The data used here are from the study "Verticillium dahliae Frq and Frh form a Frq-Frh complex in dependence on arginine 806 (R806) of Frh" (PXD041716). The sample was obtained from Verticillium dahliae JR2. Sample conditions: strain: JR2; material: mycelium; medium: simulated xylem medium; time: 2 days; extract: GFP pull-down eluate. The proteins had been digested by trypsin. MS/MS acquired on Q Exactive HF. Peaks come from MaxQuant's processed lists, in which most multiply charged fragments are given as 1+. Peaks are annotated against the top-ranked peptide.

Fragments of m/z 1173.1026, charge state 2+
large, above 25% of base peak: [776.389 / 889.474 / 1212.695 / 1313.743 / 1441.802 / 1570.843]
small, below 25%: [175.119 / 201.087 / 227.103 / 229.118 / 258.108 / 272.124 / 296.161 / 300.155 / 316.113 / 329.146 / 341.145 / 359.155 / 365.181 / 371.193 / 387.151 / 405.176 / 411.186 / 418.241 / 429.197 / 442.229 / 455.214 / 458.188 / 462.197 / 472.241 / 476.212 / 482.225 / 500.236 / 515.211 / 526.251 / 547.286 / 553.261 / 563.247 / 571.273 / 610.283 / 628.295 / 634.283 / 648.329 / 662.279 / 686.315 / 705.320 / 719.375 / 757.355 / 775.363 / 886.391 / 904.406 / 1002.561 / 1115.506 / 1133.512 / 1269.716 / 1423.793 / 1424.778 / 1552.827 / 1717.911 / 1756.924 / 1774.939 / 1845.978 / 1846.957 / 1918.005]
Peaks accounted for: y1 +R = 175.12 | y4 +GSV = 418.24 | y5 +E = 547.29 | y6 +T = 648.33 | y7 +A = 719.38 | y8 +G = 776.39 | y9 +L = 889.47 | y10 +I = 1002.56 | y12 +PI = 1212.70 | y13 +T = 1313.74 | y14 +Q = 1441.80 | y15 +E = 1570.84 | y16 +F = 1717.91 | y17 +G = 1774.94 | y18 +A = 1845.98 | b2 +EA = 201.09 | b4 +LD = 429.20 | b5 +A = 500.24 | b6 +A = 571.27 | b7 +G = 628.30 | b8 +F = 775.36 | b9 +E = 904.41 | b11 +QT = 1133.51 | y14-H2O = 1423.79 | y14-NH3 = 1424.78 | y15-H2O = 1552.83 | y17-H2O = 1756.92 | b3-H2O = 296.16 | b4-H2O = 411.19 | b5-H2O = 482.23 | b6-H2O = 553.26 | b7-H2O = 610.28 | b8-H2O = 757.36 | b9-H2O = 886.39 | b11-H2O = 1115.51 | a5 = 472.24 | int LD = 229.12 | int EQ = 258.11 | int ALD = 300.16 | int EQT-H2O = 341.15 | int EQT = 359.16 | int ALDA = 371.19 | int FEQ = 405.18 | int GFEQ = 462.20
Putative IDs:
1) EALDAAGFEQTPIILGATEGSVR, probability 99%
Formula: C102H165N27O36 | Calculated monoisotopic mass: 2344.1911 Da | Precursor mass error: -0.2 ppm | Share of listed intensity explained: 88% | Cleavages seen: 17 of 22 | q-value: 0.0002 | Protein: Dihydrodipicolinate synthase (BJF96_g6072, A0A2J8C0U8) | Precursor neutral mass: 2344.191 Da | Order not shown by the fragments: E1-A2, L3-D4, P12-I13, G20-V22